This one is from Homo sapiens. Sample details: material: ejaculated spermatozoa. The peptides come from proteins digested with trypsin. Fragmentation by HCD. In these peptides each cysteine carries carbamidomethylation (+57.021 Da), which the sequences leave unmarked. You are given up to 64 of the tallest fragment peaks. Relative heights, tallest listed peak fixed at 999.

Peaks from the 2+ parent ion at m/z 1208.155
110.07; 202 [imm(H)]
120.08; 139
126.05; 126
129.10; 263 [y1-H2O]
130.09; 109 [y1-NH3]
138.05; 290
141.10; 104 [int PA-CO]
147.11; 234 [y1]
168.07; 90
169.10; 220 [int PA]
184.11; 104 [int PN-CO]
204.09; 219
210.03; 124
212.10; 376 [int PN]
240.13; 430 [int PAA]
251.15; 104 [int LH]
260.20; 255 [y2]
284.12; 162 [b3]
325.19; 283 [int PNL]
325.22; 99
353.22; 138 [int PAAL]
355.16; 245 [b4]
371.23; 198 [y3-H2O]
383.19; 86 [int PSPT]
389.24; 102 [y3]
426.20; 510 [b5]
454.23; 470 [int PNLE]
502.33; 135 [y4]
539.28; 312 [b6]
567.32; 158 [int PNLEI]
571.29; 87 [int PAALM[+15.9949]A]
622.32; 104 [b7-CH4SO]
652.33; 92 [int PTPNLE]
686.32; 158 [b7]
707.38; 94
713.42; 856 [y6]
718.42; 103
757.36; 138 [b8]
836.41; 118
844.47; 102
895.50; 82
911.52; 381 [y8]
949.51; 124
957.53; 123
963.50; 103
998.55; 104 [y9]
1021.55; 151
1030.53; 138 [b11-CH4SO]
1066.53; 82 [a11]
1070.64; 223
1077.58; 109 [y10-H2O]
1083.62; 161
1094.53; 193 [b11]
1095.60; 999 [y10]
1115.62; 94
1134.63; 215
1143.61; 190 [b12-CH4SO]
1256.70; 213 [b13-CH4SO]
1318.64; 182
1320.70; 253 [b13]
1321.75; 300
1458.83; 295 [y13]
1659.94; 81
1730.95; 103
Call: ADPAALM[+15.9949]ASLHLLPSPTPNLEIK - 98%
Calculated monoisotopic mass: 2414.2879 Da
Share of listed intensity explained: 74%
Backbone bonds with an ion: 16 of 22
Source protein: Retinal dehydrogenase 2 (ALDH1A2, O94788)
Location: 14-36
Protein's organism: Homo sapiens
Residues whose order the peaks leave open: A1-P3, S9-L10, P16-T17, P18-N19